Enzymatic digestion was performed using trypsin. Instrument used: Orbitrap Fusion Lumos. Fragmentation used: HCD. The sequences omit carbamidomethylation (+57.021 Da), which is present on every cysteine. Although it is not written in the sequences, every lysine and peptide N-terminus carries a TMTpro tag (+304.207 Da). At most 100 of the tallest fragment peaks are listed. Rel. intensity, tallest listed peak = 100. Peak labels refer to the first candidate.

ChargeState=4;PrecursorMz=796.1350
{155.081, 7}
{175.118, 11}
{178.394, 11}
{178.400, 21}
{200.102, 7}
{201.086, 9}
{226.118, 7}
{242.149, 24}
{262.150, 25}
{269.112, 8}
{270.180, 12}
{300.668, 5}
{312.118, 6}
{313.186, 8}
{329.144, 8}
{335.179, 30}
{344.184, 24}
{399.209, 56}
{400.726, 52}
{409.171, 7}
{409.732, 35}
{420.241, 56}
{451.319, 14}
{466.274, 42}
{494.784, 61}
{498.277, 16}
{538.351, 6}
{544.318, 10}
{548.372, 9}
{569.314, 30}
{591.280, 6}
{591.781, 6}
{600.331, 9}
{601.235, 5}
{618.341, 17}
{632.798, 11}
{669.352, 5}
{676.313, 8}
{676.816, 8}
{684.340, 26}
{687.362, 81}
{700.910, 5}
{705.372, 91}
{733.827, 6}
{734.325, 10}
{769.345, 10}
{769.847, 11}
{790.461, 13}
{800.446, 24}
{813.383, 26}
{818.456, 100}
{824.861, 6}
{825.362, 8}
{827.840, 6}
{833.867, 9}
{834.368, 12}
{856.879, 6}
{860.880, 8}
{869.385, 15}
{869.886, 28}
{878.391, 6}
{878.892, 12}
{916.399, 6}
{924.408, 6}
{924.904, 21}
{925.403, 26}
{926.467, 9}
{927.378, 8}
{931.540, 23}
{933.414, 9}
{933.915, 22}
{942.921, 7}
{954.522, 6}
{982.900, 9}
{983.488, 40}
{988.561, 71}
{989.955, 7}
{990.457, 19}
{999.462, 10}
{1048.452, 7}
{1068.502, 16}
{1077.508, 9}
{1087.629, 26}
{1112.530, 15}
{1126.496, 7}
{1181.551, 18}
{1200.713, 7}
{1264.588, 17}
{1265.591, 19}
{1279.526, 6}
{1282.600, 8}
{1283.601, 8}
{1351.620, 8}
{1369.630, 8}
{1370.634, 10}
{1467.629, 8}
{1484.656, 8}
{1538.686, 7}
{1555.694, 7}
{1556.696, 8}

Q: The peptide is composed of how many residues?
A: Number of residues: 27.

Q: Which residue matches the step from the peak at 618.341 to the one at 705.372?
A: That is a gap of 87.031, so it matches serine (S) (residue mass 87.032).

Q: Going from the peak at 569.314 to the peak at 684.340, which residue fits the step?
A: The difference is 115.026, which corresponds to aspartate (D), residue mass 115.027.

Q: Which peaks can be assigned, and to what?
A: y_1 = 175.118; int. QA = 200.102; int. AE = 201.086; int. LQ = 242.149; y_2 = 262.150; int. LGV = 270.180; int. LQA = 313.186; int. QAE = 329.144; y_3 = 399.209; b_1 = 420.241; y_4 = 498.277; y_5 = 569.314; y_11-98(2+) = 591.280; y_11-98(2+) iso1 = 591.781; b_3-18 = 600.331; b_3 = 618.341; y_6 = 684.340; b_4-18 = 687.362; b_4 = 705.372; a_5 = 790.461; b_5-18 = 800.446; y_7 = 813.383; b_5 = 818.456; y_17-98(2+) = 878.391; y_17-98(2+) iso1 = 878.892; y_8 = 926.467; y_17(2+) = 927.378; b_6 = 931.540; y_18-17(2+) = 982.900; y_9 = 983.488; b_7 = 988.561; b_8 = 1087.629; y_10 = 1112.530; y_11-98 = 1181.551; b_9 = 1200.713; y_11 = 1279.526; y_24(2+) = 1282.600; y_13-98 = 1369.630; y_13-98 iso1 = 1370.634; y_14-98 = 1484.656; y_15-98 = 1555.694; y_15-98 iso1 = 1556.696

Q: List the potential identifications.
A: DPTSLLGVLQAEADSTS[Phospho]EGLEDAVHSR 0.98

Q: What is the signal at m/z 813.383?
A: That peak, m/z 813.383, is y_7: the last 7 residues (EDAVHSR), charge 1+.

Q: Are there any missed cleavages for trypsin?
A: Count: 0.